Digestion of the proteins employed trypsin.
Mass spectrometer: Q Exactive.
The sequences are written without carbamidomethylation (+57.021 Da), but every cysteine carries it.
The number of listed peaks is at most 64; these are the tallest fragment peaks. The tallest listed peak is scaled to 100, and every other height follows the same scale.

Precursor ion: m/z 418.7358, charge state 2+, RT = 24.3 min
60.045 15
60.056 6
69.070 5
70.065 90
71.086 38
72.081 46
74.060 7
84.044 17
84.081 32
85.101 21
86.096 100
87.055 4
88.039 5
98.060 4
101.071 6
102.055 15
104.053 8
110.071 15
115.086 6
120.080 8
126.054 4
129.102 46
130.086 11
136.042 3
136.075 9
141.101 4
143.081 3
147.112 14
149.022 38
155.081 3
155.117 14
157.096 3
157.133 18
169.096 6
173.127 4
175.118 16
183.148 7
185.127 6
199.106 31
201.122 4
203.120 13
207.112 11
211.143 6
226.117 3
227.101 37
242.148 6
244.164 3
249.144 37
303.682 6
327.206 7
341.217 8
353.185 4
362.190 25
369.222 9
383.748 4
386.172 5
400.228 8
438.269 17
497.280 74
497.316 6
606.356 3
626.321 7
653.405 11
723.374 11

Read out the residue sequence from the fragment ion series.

Precursor m/z = 418.7358, charge = 2+, neutral mass = 835.457 Da.

y ions in order from the C-terminus, measured from water plus a proton (19.018):
y1 175.118: +156.100 = R
y3 400.228: +225.110 = a gap (could be P + Q, in either order)
y4 497.280: +97.052 = P
y5 626.321: +129.041 = E
y6 723.374: +97.053 = P
Step from the last y ion to MH+: 113.09 = L/I

Reading, N- to C-terminus: LPEP<gap 225.110>R (unresolved stretches are given as masses). Each L may be isoleucine.

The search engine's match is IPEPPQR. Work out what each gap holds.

PQ accounts for the 225.110 gap (calc. 225.111).
Total: 835.455 Da calculated, 835.457 Da from the precursor.

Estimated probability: 0.99
Peak assignments:
175.118 → y1
400.228 → y3
497.280 → y4
249.144 → y4²⁺
626.321 → y5
723.374 → y6
362.190 → y6²⁺
211.143 → b2
353.185 → y6-H2O²⁺
183.148 → a2
70.065 → Imm-P
84.044 → Imm-E-H2O
86.096 → Imm-L/I
101.071 → Imm-Q
102.055 → Imm-E